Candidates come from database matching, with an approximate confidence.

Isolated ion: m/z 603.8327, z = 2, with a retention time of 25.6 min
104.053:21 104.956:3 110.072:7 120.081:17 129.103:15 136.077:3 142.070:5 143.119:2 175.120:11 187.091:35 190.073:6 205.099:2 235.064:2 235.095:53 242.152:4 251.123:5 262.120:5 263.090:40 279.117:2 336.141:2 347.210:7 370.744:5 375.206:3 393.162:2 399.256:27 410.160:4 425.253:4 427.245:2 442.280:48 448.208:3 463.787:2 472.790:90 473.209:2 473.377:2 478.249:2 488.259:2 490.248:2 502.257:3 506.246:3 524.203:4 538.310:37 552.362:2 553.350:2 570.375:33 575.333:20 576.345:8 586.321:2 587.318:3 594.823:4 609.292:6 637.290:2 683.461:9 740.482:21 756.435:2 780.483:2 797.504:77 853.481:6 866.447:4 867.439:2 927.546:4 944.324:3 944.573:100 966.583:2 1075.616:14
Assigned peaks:
mz,ion
175.12,y1 +R
442.28,y4 +PGL
570.38,y5 +K
683.46,y6 +I
740.48,y7 +G
370.74,y7^2
797.50,y8 +G
399.26,y8^2
944.57,y9 +F
472.79,y9^2
1075.62,y10 +M
538.31,y10^2
263.09,b2 +MM
410.16,b3 +F
524.20,b5 +GG
637.29,b6 +I
425.25,y4-17
553.35,y5-17
780.48,y8-17
927.55,y9-17
235.10,a2
609.29,a6
594.82,precursor-18^2
205.10,int FG
251.12,int MF-28
262.12,int FGG
279.12,int MF
336.14,int MFG
375.21,int FGGI
393.16,int MFGG
104.05,immonium M
120.08,immonium F
Candidate sequences:
- MMFGGIKPGLR - very strong
Formula: C54H91N15O12S2
Theoretical neutral mass: 1205.6413 Da
Precursor error: +7.9 ppm
Precursor neutral mass: 1205.651 Da
Specificity: one end was not made by the enzyme

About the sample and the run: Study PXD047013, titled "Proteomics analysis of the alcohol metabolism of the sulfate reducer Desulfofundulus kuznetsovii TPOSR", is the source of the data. Origin (species): Desulfofundulus sp. TPOSR. Cleaved with trypsin. The peptide ions were fragmented by HCD; the mass spectrometer was Orbitrap Exploris 480.